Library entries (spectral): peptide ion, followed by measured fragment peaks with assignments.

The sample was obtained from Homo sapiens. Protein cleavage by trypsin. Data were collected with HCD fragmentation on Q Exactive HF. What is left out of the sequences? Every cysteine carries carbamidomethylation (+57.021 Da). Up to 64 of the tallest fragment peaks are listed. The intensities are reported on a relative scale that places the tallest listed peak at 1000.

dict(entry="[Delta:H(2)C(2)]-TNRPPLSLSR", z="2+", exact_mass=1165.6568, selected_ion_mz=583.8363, peakList=[(120.0804, 72), (129.1019, 124), (130.0860, 35), (136.0753, 72), (141.1019, 30), (143.1175, 149), (147.1124, 69), (156.0762, 82), (157.1081, 28, "y1-H2O"), (158.0919, 83, "y1-NH3"), (159.0762, 37), (166.0608, 28), (169.1331, 46), (170.0920, 35), (173.1280, 27), (175.1184, 294, "y1"), (183.1488, 41), (198.0868, 94), (199.1434, 58), (211.1437, 39), (227.1135, 33), (238.1182, 56), (245.1242, 53, "y2-NH3"), (251.1495, 44), (254.1243, 43), (255.1444, 60), (261.1574, 29), (262.1505, 26, "y2"), (272.1715, 26), (277.1182, 41), (290.1859, 31), (295.1395, 37), (320.1349, 52), (326.1928, 55), (336.7049, 41, "y6 2+"), (337.1615, 61), (354.1877, 211), (385.2307, 134, "y7 2+"), (398.2144, 34, "b3"), (454.7682, 56, "y8-NH3 2+"), (459.2557, 45), (462.2666, 38, "y4"), (463.2816, 40, "y8 2+"), (503.2761, 27), (520.3028, 190, "y9 2+"), (552.8159, 79), (561.8208, 1000), (661.3755, 38), (672.4021, 204, "y6"), (730.3972, 26), (746.3553, 48), (748.4079, 73), (751.4442, 60, "y7-H2O"), (752.4296, 73, "y7-NH3"), (769.4541, 579, "y7"), (792.4348, 26, "b7"), (833.4971, 45), (861.4933, 34), (908.5311, 46, "y8-NH3"), (915.5229, 36), (916.5270, 46), (920.5292, 27), (948.5247, 35), (966.5315, 30)])
Probability correct: 90%

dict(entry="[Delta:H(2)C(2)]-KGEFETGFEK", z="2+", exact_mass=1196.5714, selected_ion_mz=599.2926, peakList=[(120.0804, 694, "immonium F"), (127.1226, 96, "a1"), (129.1018, 1000, "y1-H2O"), (130.0681, 120), (130.0858, 420, "y1-NH3"), (136.0753, 308), (136.0866, 54), (141.1019, 84), (143.1175, 49), (147.1124, 467, "y1"), (155.1174, 246, "b1"), (157.0968, 60), (158.0921, 84), (164.0813, 73), (167.1174, 62), (169.0968, 74), (175.1185, 436), (177.1017, 164), (183.1487, 64), (186.1234, 64), (195.1124, 68, "b2-NH3"), (212.1389, 50, "b2"), (213.0865, 115), (226.1181, 231), (227.1024, 125), (240.1338, 128), (241.1541, 73), (257.1606, 56), (258.1443, 368, "y2-H2O"), (267.1084, 66), (276.1550, 151, "y2"), (277.1171, 59, "internal EF"), (284.1234, 78), (293.1245, 57), (296.1607, 49), (321.1547, 99), (324.1548, 70, "b3-NH3"), (326.1706, 91), (332.1924, 72), (341.1810, 75, "b3"), (355.1603, 72), (372.2232, 288), (373.2545, 73), (423.2231, 77, "y3"), (435.1863, 48, "internal FETG"), (448.2320, 76), (471.2235, 62, "b4-NH3"), (480.2177, 60), (480.2437, 69, "y4"), (488.2498, 61, "b4"), (581.2919, 110, "y5"), (582.3218, 54), (590.7789, 134, "prec-NH3 2+"), (617.2910, 99, "b5"), (689.3542, 60), (729.3998, 49), (740.3200, 58), (758.3367, 131, "b7-NH3"), (775.3578, 163, "b7"), (791.3690, 83), (792.3743, 84), (922.4268, 70, "b8"), (927.4623, 75), (1179.9060, 59)])
Probability correct: 85%

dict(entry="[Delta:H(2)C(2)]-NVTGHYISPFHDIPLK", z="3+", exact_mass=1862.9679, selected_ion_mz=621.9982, peakList=[(120.0804, 686, "immonium F"), (129.1018, 718, "y1-H2O"), (130.0858, 713, "y1-NH3"), (132.0804, 149), (133.0428, 172), (136.0753, 1000, "immonium Y"), (141.0654, 192, "b1"), (141.1021, 142), (146.0959, 141), (147.1123, 858, "y1"), (155.0811, 134), (156.0761, 588), (159.0759, 592), (159.0911, 165), (162.0909, 160), (167.0923, 242), (175.1184, 513), (177.1017, 980), (183.1486, 416), (191.1175, 235), (195.0869, 377), (195.1126, 136), (211.0711, 205), (211.1435, 242), (212.1388, 993, "a2"), (213.0866, 162), (213.0972, 320), (217.1329, 168), (222.1229, 243, "b2-H2O"), (233.1281, 187), (240.1338, 358, "b2"), (253.0927, 342), (260.1964, 263, "y2"), (268.0924, 318), (273.1341, 143), (274.1540, 133), (296.1345, 594, "internal TGH"), (301.1288, 156), (302.1492, 128), (326.1816, 158), (357.2486, 916, "y3"), (361.7126, 148, "y6 2+"), (366.1762, 187, "internal HDI"), (400.1609, 142, "internal FHD"), (459.1970, 128, "internal TGHY"), (470.3327, 198, "y4"), (497.2126, 410, "internal PFHD"), (499.2286, 130), (507.2666, 170, "a5"), (535.2609, 195, "b5"), (584.2444, 349), (610.2963, 222, "internal PFHDI"), (667.7919, 182), (697.3281, 300), (698.3280, 303, "b6"), (712.3736, 331), (722.4173, 171, "y6"), (860.3925, 226), (870.4991, 333), (912.4904, 763), (941.5376, 189), (966.5364, 179, "y8"), (1023.5233, 134), (1040.5481, 150)])
Probability correct: 90%